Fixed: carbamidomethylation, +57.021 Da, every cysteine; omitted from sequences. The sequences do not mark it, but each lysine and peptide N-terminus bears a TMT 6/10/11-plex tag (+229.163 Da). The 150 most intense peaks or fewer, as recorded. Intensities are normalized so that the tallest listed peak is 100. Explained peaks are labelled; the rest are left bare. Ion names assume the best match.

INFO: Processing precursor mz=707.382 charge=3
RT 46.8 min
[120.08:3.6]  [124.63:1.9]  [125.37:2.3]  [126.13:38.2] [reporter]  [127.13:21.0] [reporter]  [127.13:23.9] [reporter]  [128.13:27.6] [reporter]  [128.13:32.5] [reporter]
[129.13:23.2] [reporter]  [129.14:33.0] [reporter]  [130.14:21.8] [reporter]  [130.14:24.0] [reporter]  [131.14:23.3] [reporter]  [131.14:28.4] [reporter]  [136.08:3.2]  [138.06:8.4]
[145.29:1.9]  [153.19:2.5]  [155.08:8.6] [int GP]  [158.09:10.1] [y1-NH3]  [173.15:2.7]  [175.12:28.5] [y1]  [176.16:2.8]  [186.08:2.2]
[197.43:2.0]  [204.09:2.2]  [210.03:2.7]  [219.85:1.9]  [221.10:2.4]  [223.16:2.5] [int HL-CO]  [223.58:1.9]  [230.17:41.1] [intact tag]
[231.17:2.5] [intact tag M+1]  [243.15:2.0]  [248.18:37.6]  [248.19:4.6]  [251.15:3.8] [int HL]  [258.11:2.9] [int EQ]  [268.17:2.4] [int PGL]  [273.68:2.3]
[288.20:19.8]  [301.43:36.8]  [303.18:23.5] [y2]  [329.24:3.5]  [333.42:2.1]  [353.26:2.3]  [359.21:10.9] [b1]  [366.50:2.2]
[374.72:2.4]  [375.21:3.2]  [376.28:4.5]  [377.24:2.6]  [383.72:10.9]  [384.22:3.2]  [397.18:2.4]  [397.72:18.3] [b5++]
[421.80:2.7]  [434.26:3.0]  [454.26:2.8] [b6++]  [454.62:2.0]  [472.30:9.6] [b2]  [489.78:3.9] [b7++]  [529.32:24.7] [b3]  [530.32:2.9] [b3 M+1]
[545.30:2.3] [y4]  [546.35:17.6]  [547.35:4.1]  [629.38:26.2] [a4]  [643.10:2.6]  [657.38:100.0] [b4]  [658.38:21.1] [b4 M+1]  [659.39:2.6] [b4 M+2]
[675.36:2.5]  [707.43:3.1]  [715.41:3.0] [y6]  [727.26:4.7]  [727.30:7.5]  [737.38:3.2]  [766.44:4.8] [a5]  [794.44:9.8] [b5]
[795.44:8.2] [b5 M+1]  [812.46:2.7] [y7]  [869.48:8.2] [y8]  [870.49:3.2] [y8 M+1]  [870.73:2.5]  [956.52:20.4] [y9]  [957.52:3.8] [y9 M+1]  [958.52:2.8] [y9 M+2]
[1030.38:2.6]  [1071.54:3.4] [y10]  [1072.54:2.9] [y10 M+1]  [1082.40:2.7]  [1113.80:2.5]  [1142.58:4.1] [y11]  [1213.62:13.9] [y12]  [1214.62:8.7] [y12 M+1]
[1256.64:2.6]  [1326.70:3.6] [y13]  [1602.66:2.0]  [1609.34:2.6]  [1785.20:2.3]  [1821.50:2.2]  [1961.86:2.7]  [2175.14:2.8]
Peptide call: ELGQHLAADSGPGLIEQR, 99%
Elemental formula: C88[13C]4H151N26[15N]O30 | Monoisotopic mass: 2119.1225 Da | Share of listed intensity explained: 74% | Bond coverage: 15 of 17 | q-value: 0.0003 | Measured neutral mass: 2119.124 Da

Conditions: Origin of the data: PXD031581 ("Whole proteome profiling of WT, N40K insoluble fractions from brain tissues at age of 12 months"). The biological source of the sample is Mus musculus. Conditions of this sample: run type: fraction series; material: hippocampus; time: 12 months of age; extract: RIPA-insoluble fraction (8 M urea, 2% SDS); tmt mix: wild type and N40K transgenic; fraction: 34. The digestion used trypsin. The mass spectrometer used was Q Exactive HF, with HCD as the fragmentation method.